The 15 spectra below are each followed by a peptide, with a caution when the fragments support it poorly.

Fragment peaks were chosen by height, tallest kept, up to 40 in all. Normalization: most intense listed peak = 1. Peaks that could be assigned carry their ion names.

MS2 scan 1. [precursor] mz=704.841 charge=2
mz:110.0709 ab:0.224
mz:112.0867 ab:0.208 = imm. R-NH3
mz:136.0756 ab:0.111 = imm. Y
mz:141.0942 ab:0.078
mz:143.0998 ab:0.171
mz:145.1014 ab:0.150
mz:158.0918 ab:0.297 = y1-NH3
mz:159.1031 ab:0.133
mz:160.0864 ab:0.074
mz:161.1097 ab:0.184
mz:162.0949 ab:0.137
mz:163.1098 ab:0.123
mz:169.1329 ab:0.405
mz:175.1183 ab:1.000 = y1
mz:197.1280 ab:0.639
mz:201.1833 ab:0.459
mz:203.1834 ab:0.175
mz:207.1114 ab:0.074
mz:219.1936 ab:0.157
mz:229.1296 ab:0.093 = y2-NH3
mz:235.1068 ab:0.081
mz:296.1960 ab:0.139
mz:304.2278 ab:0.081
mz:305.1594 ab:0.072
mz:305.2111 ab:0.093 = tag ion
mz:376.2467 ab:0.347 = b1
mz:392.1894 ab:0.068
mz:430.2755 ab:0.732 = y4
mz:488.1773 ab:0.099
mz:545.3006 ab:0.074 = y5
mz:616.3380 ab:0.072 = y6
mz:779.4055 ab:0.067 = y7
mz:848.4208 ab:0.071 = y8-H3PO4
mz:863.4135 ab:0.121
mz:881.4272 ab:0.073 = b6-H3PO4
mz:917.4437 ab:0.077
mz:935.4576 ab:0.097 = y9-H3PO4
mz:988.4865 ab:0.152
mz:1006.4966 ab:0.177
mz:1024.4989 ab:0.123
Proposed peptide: [+304.2054]-ASS[+79.9663]YADLAAR
Match probability: 80%
Alternative assignments: [+304.2054]-AS[+79.9663]SYADLAAR, probability 20%
The site of the modification is ambiguous.

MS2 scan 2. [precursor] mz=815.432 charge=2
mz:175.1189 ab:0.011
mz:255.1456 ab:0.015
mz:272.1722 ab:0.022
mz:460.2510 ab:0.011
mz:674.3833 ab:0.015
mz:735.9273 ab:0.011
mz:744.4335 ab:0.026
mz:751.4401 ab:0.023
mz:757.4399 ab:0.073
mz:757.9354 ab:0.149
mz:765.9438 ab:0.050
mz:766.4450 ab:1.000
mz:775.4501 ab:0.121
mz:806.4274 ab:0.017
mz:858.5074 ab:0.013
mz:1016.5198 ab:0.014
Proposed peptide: no peptide assigned

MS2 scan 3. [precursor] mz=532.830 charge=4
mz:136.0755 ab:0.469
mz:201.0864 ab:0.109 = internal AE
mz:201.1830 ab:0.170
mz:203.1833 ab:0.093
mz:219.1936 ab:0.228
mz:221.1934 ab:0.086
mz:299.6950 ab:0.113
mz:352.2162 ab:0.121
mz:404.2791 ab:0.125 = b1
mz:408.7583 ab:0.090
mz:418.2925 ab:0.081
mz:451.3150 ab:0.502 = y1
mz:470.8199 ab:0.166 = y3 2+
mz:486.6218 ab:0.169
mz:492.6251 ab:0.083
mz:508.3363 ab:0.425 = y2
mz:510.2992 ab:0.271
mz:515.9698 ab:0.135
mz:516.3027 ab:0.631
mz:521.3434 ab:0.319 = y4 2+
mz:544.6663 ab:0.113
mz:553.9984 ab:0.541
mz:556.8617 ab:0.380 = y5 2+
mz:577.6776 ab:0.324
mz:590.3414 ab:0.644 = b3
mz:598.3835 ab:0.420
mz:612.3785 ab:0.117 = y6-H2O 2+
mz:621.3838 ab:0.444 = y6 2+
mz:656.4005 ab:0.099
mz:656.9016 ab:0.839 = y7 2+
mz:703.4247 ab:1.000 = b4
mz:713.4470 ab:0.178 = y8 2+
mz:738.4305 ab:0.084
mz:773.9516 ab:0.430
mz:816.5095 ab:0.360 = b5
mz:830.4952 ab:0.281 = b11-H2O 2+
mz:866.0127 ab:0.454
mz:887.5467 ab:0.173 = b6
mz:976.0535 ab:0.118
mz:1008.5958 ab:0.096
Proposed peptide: [+304.2054]-VGELLAEATK[+304.2054]GK[+304.2054]
Match probability: 99%

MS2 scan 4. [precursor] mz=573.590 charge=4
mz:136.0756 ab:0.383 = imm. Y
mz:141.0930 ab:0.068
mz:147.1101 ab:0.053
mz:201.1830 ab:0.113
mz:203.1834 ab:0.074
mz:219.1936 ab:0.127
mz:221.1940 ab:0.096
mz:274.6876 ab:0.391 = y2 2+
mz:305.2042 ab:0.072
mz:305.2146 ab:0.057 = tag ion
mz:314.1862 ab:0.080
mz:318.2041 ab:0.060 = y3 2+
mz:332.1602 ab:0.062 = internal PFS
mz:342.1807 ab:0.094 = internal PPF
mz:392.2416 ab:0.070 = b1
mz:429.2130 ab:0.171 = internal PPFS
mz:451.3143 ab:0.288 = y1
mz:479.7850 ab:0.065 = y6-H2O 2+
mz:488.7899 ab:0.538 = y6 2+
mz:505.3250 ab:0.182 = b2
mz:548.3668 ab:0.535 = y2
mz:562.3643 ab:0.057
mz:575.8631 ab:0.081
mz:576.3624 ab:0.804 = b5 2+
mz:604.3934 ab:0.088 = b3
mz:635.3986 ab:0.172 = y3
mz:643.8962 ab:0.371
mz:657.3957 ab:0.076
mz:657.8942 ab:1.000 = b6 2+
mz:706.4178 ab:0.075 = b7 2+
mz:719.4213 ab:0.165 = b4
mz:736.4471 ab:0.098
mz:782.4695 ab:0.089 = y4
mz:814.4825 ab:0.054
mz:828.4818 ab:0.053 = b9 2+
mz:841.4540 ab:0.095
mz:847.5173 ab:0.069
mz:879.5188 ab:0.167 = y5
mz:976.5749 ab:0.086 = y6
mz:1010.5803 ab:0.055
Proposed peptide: [+304.2054]-SLVDK[+304.2054]YPPFSPK[+304.2054] isolated at M+1
Match probability: 99%

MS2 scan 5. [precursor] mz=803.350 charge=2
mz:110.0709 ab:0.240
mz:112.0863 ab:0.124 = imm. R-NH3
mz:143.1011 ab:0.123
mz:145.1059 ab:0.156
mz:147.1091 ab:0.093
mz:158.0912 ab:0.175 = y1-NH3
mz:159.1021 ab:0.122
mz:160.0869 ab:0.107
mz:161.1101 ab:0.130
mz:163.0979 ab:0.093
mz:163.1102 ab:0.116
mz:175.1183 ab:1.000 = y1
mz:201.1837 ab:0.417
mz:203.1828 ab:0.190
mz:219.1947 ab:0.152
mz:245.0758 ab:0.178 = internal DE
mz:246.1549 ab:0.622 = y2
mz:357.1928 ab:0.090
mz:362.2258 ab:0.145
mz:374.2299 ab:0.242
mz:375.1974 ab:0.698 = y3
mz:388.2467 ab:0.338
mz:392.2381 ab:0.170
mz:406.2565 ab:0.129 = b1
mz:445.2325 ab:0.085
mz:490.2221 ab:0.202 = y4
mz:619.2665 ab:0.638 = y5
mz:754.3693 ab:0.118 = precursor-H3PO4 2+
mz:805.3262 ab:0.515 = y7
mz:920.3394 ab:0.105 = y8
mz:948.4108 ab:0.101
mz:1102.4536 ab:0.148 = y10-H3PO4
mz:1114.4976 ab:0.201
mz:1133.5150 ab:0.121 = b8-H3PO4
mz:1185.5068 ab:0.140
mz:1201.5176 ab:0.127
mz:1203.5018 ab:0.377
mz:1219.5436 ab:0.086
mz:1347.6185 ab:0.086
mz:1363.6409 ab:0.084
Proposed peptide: [+304.2054]-TLS[+79.9663]DADEDEAR
Match probability: 98%

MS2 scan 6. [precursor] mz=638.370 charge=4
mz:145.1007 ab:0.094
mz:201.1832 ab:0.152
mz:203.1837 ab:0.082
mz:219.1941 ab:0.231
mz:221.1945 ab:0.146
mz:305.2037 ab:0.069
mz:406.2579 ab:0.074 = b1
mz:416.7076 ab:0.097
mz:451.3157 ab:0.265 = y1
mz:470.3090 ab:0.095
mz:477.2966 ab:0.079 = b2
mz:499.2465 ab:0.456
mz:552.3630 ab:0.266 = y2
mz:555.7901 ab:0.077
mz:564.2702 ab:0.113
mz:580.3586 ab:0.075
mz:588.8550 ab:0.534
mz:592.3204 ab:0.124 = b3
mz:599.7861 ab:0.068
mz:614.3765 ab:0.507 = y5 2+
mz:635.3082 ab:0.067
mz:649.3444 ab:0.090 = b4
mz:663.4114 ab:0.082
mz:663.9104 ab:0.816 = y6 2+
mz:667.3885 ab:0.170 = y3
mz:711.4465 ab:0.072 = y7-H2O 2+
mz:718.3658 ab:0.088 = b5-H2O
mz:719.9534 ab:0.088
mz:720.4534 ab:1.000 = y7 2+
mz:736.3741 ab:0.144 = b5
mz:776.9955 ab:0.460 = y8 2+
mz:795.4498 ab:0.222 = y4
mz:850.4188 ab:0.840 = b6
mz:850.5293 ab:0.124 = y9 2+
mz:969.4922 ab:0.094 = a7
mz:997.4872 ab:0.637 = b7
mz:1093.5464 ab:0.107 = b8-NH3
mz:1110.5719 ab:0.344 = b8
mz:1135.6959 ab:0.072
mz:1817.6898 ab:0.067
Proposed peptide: [+304.2054]-TADGSNFLIVK[+304.2054]QDTK[+304.2054] isolated at M+1
Match probability: 99%

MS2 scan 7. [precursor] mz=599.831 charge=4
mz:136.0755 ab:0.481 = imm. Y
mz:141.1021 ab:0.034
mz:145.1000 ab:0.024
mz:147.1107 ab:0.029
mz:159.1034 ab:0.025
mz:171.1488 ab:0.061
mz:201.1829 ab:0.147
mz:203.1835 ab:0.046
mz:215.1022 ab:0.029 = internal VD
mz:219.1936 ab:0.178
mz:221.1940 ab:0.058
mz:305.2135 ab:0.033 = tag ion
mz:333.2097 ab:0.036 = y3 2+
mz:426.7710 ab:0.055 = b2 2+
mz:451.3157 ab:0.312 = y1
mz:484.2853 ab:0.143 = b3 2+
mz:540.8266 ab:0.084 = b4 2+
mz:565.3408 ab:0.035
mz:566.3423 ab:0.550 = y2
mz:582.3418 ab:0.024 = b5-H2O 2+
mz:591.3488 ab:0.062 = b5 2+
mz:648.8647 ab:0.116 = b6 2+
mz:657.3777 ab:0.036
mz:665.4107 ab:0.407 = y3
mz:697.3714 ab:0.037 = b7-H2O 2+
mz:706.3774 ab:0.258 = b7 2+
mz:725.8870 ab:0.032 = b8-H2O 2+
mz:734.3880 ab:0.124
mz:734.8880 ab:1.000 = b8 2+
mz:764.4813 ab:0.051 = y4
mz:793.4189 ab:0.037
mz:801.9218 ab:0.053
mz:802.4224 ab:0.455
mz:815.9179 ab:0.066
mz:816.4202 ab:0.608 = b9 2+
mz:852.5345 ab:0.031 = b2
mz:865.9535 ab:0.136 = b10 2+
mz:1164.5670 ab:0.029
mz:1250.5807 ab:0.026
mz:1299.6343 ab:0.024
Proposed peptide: [+304.2054]-K[+304.2054]DDLTDDGYVVDK[+304.2054] isolated at M+1
Match probability: 99%

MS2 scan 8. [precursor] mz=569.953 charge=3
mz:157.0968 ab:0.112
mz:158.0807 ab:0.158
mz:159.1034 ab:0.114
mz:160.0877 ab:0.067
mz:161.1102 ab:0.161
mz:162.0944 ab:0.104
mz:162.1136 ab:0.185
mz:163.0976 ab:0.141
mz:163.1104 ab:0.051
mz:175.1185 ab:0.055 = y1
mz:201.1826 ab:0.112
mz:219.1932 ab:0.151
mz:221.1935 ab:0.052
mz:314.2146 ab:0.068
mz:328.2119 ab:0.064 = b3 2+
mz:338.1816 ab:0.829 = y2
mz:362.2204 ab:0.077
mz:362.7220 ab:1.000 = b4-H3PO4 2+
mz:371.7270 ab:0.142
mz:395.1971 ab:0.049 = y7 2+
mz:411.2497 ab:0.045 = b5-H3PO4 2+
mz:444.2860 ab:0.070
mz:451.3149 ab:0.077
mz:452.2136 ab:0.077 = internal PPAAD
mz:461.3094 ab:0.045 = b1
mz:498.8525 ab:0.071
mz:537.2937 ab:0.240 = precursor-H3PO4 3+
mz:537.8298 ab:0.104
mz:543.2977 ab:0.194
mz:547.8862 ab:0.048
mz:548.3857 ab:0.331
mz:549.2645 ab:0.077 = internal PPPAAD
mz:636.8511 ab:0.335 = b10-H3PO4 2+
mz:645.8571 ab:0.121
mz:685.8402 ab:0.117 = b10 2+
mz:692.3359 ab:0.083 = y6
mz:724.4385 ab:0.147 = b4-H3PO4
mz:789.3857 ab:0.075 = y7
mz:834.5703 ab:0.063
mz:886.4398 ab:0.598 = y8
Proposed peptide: [+304.2054]-RPPS[+79.9663]PPPAADYR
Match probability: 99%

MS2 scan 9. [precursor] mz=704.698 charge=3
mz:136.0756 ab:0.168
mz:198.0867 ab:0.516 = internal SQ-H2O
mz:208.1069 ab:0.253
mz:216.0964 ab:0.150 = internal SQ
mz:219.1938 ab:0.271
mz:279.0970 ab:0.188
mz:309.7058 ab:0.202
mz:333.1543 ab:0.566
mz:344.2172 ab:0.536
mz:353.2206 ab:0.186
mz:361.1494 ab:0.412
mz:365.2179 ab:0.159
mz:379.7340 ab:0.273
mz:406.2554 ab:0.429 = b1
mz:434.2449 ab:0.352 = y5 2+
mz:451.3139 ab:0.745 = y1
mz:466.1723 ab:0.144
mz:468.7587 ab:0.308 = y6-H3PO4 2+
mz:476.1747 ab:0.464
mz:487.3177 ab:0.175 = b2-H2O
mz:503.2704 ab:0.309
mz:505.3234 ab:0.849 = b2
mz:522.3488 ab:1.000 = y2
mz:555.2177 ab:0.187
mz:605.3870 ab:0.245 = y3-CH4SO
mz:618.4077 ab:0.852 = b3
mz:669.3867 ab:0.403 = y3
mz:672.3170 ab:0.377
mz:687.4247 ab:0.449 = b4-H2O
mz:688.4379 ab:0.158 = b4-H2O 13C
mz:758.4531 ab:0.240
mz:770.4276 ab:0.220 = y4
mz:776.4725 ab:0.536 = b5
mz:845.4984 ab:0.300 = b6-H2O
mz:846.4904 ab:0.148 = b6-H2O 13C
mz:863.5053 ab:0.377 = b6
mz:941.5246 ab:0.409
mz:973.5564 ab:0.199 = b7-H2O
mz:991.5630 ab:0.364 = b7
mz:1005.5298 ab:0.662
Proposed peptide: [+304.2054]-TVLSASQSS[+79.9663]PTM[+15.9949]AK[+304.2054]
Match probability: 95%
Alternative assignments: [+304.2054]-TVLSASQS[+79.9663]SPTM[+15.9949]AK[+304.2054], probability 5%
The site of the modification is ambiguous.

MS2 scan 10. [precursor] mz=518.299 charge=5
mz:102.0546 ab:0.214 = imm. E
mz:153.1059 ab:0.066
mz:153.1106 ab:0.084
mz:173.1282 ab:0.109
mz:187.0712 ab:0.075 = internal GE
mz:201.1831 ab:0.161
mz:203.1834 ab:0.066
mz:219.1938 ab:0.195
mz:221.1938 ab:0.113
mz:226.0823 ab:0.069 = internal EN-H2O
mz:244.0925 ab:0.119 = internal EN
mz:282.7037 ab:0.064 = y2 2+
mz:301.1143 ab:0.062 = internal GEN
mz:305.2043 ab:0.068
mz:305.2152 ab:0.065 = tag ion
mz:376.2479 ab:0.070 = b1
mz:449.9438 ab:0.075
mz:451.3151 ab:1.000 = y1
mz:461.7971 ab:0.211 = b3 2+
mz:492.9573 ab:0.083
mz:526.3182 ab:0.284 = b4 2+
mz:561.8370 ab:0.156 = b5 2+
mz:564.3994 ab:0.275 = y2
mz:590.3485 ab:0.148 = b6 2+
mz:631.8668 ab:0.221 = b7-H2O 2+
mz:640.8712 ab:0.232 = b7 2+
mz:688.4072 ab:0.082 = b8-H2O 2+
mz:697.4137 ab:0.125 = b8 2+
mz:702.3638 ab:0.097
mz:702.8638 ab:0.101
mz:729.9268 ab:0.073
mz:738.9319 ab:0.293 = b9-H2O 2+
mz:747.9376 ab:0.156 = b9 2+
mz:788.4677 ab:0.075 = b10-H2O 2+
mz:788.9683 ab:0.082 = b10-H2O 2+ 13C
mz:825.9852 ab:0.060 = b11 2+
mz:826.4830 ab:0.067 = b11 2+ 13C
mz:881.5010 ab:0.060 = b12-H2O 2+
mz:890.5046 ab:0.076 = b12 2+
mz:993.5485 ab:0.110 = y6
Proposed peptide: [+304.2054]-ANK[+304.2054]EAGTITVGENEIK[+304.2054] isolated at M+1
Match probability: 90%
Alternative assignments: [+304.2054]-ANK[+304.2054]EAGTITVGEN[+0.9840]EIK[+304.2054], probability 10%
The 1 Da shift has two readings: isotope or deamidation.

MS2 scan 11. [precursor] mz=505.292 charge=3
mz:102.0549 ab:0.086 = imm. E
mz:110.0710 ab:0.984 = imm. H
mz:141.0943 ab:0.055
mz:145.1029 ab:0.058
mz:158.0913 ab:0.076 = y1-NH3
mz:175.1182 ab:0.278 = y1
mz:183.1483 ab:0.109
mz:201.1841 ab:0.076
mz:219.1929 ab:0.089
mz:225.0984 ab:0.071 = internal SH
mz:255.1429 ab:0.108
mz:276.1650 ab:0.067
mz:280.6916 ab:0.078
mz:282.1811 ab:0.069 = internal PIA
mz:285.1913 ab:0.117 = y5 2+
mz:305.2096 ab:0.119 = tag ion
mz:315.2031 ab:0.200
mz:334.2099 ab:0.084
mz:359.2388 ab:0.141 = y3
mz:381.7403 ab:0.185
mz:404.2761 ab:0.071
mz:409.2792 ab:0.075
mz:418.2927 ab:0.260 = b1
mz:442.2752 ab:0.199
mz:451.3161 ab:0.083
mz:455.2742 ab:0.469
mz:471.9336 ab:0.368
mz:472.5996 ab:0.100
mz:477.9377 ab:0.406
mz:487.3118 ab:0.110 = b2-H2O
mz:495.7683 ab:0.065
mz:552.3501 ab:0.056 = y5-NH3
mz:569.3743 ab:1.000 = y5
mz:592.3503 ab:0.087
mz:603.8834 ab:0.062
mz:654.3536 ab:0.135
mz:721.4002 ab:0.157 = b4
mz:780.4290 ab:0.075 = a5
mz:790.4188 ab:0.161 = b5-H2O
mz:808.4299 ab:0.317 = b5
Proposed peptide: [+304.2054]-LSSESHPIALR
Match probability: 99%

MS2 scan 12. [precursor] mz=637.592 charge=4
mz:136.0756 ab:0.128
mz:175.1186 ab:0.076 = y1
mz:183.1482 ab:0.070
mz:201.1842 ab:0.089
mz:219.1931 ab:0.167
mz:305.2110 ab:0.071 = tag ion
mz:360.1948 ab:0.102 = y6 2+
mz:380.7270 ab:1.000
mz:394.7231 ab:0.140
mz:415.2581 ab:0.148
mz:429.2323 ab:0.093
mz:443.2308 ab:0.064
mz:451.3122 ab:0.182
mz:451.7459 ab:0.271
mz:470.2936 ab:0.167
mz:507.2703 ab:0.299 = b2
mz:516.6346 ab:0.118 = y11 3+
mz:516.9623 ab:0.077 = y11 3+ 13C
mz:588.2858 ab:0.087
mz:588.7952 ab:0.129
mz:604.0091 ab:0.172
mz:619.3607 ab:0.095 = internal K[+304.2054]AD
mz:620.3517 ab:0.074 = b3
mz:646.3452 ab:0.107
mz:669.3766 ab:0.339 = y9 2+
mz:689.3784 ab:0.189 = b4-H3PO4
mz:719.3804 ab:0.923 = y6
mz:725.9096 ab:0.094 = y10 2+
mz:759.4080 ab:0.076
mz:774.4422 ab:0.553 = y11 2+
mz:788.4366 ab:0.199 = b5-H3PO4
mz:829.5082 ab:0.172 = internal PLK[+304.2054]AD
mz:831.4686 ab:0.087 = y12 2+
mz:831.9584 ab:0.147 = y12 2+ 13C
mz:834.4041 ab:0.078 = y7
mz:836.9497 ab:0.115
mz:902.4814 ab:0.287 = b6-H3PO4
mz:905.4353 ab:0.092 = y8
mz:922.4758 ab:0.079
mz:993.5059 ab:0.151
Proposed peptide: [+304.2054]-SDIS[+79.9663]VNPLK[+304.2054]ADPSFVNR
Match probability: 99%

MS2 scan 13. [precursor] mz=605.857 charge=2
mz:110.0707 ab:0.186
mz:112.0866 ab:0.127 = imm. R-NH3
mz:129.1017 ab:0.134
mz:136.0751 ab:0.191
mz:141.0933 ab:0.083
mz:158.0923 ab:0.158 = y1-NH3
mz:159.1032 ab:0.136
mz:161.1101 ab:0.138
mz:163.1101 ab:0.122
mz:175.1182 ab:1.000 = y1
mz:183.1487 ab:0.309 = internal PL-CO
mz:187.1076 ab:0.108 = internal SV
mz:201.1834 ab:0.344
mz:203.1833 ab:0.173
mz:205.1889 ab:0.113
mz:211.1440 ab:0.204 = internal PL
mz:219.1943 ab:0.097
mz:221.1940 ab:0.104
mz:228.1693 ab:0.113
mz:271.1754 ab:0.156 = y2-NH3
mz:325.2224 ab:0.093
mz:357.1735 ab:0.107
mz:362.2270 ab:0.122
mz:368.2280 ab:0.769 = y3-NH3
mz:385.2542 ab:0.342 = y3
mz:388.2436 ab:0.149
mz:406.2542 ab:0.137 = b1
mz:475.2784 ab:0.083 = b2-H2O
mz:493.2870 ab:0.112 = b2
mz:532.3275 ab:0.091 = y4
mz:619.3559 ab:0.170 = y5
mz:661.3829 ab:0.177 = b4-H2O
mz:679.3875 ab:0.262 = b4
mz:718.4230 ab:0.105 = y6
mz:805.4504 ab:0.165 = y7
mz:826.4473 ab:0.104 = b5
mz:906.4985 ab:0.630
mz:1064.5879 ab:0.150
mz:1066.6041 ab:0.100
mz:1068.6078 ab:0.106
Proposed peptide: [+304.2054]-TSVSFPLR
Match probability: 99%

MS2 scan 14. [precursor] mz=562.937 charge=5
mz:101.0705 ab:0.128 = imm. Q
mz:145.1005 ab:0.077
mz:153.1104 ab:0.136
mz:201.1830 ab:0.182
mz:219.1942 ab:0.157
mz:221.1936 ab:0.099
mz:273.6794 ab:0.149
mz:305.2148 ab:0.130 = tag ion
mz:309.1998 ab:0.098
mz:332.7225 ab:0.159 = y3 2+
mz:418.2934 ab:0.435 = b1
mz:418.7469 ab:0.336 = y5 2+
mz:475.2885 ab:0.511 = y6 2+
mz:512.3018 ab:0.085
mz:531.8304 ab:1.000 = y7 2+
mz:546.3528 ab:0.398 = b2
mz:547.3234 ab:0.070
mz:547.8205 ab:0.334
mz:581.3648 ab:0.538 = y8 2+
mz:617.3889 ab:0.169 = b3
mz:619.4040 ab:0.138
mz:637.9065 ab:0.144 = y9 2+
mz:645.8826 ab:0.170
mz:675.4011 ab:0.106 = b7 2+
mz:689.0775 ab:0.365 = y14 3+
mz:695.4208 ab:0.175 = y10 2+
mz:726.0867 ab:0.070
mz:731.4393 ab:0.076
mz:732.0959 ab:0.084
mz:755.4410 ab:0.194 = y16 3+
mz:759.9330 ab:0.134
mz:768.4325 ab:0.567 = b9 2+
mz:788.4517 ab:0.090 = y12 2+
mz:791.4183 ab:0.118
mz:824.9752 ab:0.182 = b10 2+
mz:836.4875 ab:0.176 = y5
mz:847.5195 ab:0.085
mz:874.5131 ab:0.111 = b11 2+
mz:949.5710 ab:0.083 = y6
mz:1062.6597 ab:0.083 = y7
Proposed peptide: [+304.2054]-LQAQGK[+304.2054]DADIVLIGDK[+304.2054]GR isolated at M+1
Match probability: 99%

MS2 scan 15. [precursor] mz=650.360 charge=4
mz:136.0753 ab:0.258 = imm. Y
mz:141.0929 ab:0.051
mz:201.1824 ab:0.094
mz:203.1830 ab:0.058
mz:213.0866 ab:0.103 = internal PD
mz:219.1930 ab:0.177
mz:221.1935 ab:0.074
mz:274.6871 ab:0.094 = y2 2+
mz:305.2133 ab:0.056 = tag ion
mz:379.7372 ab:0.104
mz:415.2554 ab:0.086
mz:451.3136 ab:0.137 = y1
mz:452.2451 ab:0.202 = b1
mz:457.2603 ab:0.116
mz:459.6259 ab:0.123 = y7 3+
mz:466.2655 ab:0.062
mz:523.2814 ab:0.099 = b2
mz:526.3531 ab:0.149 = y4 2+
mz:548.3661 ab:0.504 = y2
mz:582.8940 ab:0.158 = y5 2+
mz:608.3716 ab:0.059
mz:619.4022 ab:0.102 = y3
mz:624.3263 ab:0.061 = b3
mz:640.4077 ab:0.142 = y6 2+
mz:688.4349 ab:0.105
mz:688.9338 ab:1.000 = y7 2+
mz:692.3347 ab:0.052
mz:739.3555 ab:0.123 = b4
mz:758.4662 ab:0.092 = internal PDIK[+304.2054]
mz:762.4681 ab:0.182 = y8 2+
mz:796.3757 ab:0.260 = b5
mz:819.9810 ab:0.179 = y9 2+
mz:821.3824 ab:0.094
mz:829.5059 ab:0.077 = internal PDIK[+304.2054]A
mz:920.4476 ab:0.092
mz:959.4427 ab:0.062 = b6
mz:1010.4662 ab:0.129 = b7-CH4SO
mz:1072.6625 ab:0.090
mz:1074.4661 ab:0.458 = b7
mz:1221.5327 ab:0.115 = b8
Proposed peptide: [+304.2054]-M[+15.9949]ATDGYDFPDIK[+304.2054]APK[+304.2054] isolated at M+1
Match probability: 99%

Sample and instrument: Material from Phaeodactylum tricornutum was analysed. Instrument of acquisition: LTQ Orbitrap Velos.